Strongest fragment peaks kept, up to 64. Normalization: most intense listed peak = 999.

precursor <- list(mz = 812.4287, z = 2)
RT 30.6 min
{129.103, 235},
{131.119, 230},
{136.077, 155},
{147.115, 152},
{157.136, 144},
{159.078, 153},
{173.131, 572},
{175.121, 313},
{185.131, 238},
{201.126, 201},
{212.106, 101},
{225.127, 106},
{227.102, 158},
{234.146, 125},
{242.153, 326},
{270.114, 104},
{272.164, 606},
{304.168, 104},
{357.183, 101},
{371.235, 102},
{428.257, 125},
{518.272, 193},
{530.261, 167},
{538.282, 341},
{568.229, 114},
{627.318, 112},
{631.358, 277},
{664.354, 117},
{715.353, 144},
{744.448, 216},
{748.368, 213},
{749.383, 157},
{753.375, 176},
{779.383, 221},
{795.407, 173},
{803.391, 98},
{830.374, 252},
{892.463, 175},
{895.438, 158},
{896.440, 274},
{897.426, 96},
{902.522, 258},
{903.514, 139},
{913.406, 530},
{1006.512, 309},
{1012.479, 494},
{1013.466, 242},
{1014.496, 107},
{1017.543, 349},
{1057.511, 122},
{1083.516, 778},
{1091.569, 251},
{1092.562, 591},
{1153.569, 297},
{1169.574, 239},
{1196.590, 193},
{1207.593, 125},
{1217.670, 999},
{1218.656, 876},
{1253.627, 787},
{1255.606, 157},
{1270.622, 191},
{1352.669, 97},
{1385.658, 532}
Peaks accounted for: 175.12 y1 +R; 304.17 y2 +E; 538.28 y4 +PH; 753.38 y6 +NT; 913.41 y7 +C(cam); 1012.48 y8 +V; 1083.52 y9 +A; 1196.59 y10 +L; 1253.63 y11 +G; 627.32 y11++; 159.08 b2 +TG; 272.16 b3 +L; 371.24 b4 +V; 428.26 b5 +G; 242.15 int(GLA)
First choice: TGLVGLAVC(cam)NTPHER [0.99]
Monoisotopic mass: 1622.8199 Da | Error: +14.1 ppm | Share of listed intensity explained: 31% | Backbone bonds with an ion: 11 of 14 | From protein: NADH dehydrogenase [ubiquinone] 1 alpha subcomplex subunit 5 (NDUFA5, Q16718) | Protein positions: 9-23 | Protein's organism: Homo sapiens | Termini: one end was not made by the enzyme

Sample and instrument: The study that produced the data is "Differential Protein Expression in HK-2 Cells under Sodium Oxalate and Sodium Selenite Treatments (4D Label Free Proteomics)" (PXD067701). Species: Homo sapiens. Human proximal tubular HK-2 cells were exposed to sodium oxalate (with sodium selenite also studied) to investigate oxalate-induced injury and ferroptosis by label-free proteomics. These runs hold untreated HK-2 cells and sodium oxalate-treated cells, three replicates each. Conditions of this sample: strain: HK-2; material: cells. Cleavage enzyme: trypsin. Fragment spectra were generated by HCD and measured on Q Exactive.